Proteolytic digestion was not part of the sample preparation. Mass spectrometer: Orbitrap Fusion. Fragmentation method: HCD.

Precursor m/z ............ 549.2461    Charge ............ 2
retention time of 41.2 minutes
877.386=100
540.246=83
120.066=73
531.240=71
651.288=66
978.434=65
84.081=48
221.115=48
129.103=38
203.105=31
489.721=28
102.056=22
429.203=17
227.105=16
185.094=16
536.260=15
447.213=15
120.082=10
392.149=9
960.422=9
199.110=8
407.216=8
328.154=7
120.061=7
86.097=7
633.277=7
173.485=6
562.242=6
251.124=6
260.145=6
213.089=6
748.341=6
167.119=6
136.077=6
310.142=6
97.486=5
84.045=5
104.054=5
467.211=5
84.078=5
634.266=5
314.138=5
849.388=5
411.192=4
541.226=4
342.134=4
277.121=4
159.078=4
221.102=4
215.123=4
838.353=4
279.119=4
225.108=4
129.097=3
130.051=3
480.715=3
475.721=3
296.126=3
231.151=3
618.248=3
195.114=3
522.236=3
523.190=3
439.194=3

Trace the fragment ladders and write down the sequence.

Precursor at m/z 549.2461 and 2+, hence neutral mass 1096.478 Da.

Here is the y series, read from the C-terminus and starting from water plus a proton (19.018):
y1 120.066: +101.048 = T
y2 221.115: +101.049 = T
y4 447.213: +226.098 = a gap that could be E + P
y5 562.242: +115.029 = D
y7 838.353: +276.111 = a gap that could be E + F
Mass difference, last y ion to MH+: 259.13 = a gap that could be K + M

We read the b series from the N-terminus, starting from a proton (1.007):
b2 260.145: +259.138 = a gap that could be K + M
b3 407.216: +147.071 = F
b4 536.260: +129.044 = E
b5 651.288: +115.028 = D
b6 748.341: +97.053 = P
b7 877.386: +129.045 = E
b8 978.434: +101.048 = T
Remaining mass between the last b ion and MH+ - H2O: 101.04 = T

Combined: <gap 259.138>FEDPETT. These steps give only the mass of each gap.

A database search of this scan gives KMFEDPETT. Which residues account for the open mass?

- KM: calculated 259.135, observed 259.138
Total: 1096.475 Da calculated, 1096.478 Da from the precursor.

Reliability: confident, 99%
Identified fragments:
120.066 y1
221.115 y2
447.213 y4
562.242 y5
838.353 y7
260.145 b2
407.216 b3
536.260 b4
651.288 b5
748.341 b6
877.386 b7
439.194 b7 2+
978.434 b8
489.721 b8 2+
102.056 y1-H2O
203.105 y2-H2O
429.203 y4-H2O
633.277 b5-H2O
634.266 b5-NH3
960.422 b8-H2O
480.715 b8-H2O 2+
849.388 a7
540.246 p-H2O 2+
185.094 int(DP-CO)
199.110 int(PE-CO)
213.089 int(DP)
227.105 int(PE)
251.124 int(MF-CO)
277.121 int(FE)
279.119 int(MF)
310.142 int(PET-H2O)
328.154 int(PET)
342.134 int(EDP)
392.149 int(FED)
523.190 int(MFED)
84.045 immonium E-H2O
84.081 immonium K-NH3
104.054 immonium M
120.082 immonium F